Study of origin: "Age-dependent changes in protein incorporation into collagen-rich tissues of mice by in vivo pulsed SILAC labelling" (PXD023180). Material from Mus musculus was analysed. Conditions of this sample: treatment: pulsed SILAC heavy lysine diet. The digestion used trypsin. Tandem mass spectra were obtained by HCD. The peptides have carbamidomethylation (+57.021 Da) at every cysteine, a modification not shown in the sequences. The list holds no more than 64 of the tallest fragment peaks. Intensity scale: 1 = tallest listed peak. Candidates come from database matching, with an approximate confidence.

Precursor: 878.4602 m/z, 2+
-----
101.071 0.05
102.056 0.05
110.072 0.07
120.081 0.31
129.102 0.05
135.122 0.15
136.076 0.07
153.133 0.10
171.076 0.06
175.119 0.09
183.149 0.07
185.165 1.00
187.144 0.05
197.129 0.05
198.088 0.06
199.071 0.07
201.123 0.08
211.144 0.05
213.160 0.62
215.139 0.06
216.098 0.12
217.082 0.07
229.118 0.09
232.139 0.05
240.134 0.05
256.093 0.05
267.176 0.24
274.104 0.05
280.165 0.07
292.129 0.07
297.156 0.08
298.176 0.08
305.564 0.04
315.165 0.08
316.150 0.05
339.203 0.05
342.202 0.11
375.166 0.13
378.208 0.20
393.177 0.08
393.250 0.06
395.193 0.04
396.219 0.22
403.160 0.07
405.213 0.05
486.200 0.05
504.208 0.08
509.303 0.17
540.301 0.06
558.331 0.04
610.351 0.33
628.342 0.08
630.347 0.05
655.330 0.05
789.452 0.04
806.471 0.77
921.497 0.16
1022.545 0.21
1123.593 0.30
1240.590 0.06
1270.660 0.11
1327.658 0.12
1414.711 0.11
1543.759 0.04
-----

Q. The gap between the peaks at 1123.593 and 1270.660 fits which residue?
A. The gap comes to 147.067. The residue that fits is phenylalanine (F), residue mass 147.068.

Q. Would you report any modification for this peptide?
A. Yes, it has a heavy SILAC label on K16.

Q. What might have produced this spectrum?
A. LVESGFTTDPVTIENK(+6.02)
Confidence: confident

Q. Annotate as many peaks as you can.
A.
102.056 imm. E
120.081 imm. F
135.122 y1-H2O
153.133 y1
185.165 a2
187.144 int(TI-CO)
197.129 int(PV)
199.071 int(ES-H2O)
201.123 int(VT)
213.160 b2
215.139 int(TI)
217.082 int(ES)
229.118 int(VE)
256.093 int(ESG-H2O)
267.176 y2
274.104 int(ESG)
280.165 int(PVT-H2O)
292.129 int(SGF)
298.176 int(PVT)
316.150 int(VES)
342.202 b3
378.208 y3-H2O
393.177 int(SGFT)
396.219 y3
509.303 y4
540.301 int(PVTIE)
610.351 y5
789.452 y7-NH3
806.471 y7
921.497 y8
1022.545 y9
1123.593 y10
1270.660 y11
1414.711 y13
1543.759 y14

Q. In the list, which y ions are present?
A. y1, y2, y3, y4, y5, y7, y8, y9, y10, y11, y13 and y14.

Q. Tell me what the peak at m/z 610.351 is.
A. Ion y5 is the peak at m/z 610.351: the last 5 residues (TIENK), charge 1+.